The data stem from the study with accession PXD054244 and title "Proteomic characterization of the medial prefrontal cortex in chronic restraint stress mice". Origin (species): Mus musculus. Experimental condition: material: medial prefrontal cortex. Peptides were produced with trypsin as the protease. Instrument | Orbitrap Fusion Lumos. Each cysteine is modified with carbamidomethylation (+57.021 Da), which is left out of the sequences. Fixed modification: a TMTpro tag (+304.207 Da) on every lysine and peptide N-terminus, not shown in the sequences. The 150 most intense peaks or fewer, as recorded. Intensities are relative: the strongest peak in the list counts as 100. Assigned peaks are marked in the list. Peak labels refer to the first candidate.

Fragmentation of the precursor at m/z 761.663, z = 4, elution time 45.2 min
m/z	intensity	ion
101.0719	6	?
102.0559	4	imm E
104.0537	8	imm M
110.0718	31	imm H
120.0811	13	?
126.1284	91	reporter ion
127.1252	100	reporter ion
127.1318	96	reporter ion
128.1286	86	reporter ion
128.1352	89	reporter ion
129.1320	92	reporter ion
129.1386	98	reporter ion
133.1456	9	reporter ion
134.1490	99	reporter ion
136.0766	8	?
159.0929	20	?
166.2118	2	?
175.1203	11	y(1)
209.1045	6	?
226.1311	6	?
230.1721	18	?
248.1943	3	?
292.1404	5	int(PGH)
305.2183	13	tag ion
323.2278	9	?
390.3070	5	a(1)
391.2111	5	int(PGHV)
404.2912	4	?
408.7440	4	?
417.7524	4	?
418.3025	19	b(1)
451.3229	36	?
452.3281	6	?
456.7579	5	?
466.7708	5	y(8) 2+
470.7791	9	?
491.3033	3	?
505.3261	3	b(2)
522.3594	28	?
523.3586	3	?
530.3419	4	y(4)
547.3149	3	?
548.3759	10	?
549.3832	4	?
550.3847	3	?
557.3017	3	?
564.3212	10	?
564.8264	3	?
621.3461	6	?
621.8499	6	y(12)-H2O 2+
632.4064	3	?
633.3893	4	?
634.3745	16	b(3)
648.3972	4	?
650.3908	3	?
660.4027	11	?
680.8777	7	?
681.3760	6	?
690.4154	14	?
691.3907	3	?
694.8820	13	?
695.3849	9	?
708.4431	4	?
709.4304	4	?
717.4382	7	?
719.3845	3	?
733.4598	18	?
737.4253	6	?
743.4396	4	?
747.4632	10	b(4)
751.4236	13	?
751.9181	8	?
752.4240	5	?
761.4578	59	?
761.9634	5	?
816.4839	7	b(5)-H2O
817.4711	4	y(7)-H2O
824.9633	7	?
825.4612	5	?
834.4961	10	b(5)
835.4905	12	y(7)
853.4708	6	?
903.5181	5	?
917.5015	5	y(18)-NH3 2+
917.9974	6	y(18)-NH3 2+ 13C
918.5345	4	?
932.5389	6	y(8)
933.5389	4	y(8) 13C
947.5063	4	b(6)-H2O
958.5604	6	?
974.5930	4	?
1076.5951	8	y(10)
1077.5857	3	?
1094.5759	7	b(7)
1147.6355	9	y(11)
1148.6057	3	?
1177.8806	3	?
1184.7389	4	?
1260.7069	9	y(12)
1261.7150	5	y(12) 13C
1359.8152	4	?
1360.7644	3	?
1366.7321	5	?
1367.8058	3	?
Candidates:
  ISEISMEVAEPGHVLAGSPPAHLIER: 90%
Calculated mass: 3042.6133 Da
Backbone bonds with an ion: 13 of 25
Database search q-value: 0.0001
Organism: Mus musculus